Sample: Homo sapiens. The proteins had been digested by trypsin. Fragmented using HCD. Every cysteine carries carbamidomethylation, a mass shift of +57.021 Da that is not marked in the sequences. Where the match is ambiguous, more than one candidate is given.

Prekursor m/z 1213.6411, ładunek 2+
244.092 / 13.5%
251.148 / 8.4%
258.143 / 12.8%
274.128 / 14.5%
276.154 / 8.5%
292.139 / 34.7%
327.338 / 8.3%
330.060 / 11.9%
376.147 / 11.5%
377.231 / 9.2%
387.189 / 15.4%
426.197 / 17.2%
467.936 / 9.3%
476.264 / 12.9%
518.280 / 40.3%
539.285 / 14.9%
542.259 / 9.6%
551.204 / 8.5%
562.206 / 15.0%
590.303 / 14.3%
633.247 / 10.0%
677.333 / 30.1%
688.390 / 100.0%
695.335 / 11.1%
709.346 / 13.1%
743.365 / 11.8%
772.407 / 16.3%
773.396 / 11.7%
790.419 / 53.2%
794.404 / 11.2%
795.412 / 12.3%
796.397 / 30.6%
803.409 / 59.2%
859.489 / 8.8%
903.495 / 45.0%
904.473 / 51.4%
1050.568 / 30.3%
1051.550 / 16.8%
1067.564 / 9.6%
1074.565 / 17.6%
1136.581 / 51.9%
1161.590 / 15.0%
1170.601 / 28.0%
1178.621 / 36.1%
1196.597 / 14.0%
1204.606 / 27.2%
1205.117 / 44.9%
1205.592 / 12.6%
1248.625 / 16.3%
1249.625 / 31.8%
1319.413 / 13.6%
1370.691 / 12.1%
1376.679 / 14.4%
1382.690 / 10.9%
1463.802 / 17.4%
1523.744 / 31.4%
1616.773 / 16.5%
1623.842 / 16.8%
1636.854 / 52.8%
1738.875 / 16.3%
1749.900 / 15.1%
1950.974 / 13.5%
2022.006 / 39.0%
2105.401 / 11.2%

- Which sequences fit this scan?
  GPHLANSILFQSSGLTN[+0.9840]GIIEEK (secure)

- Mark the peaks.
  internal HL: 251.148
y2-H2O: 258.143
b3-H2O: 274.128
y2: 276.154
b3: 292.139
y3-H2O: 387.189
b5: 476.264
y4: 518.280
b6: 590.303
b7: 677.333
y6: 688.390
b8-H2O: 772.407
b8-NH3: 773.396
b8: 790.419
y7: 803.409
b9: 903.495
y8: 904.473
b10: 1050.568
y10: 1074.565
y21++: 1136.581
y11: 1161.590
b11: 1178.621
precursor-H2O++: 1204.606
precursor-NH3++: 1205.117
y12: 1248.625
y13: 1376.679
y14: 1523.744
b16: 1623.842
y15: 1636.854
b17: 1738.875
y16: 1749.900
y18: 1950.974
y19: 2022.006

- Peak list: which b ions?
  b3, b5, b6, b7, b8, b9, b10, b11, b16 and b17.

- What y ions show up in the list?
  y2, y4, y6, y7, y8, y10, y11, y12, y13, y14, y15, y16, y18, y19 and y21.

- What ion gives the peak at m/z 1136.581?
  m/z 1136.581 is assigned as y21++, that is, the last 21 residues (HLANSILFQSSGLTNGIIEEK), charge 2+.

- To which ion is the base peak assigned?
  The identity of the m/z 688.390 peak is y6: the last 6 residues (GIIEEK), charge 1+.